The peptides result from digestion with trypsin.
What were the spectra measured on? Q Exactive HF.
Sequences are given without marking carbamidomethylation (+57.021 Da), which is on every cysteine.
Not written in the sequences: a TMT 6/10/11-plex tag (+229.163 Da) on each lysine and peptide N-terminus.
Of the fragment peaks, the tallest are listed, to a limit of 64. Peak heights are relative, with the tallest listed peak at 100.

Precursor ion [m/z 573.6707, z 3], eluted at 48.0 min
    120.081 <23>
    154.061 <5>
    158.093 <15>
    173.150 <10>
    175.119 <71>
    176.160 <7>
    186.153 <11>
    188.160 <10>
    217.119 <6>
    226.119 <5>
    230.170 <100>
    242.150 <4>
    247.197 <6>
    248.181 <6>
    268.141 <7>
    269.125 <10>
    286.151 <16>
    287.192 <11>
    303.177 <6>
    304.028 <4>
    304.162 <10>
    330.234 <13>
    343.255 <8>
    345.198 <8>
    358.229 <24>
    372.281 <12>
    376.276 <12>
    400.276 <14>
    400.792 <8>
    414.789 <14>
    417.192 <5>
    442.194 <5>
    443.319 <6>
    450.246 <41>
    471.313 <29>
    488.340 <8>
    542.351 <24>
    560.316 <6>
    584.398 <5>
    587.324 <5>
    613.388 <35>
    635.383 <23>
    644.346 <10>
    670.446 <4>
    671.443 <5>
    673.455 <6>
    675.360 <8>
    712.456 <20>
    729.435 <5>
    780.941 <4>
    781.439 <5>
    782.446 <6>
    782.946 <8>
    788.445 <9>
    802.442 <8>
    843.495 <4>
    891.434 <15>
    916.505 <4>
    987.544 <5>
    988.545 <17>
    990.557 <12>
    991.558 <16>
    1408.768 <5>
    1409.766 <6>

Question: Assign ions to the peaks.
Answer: 175.119 [y1 +R]; 303.177 [y2 +Q]; 450.246 [y3 +F]; 891.434 [y8]; 287.192 [b1 +G]; 400.276 [b2 +I]; 471.313 [b3 +A]; 414.789 [b4^2+ +K]; 542.351 [b7^2+ +PAS]; 635.383 [b9^2+ +AD]; 158.093 [y1-NH3]; 286.151 [y2-NH3]; 372.281 [a2]; 443.319 [a3]; 442.194 [internal-PASAD]; 613.388 [internal-KPAS]; 120.081 [immonium F]; 230.170 [intact tag]

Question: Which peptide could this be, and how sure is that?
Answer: GIAKPASADFQR 0.99

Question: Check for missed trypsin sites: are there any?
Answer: Count: 0.

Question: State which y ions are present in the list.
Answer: y1, y2, y3 and y8.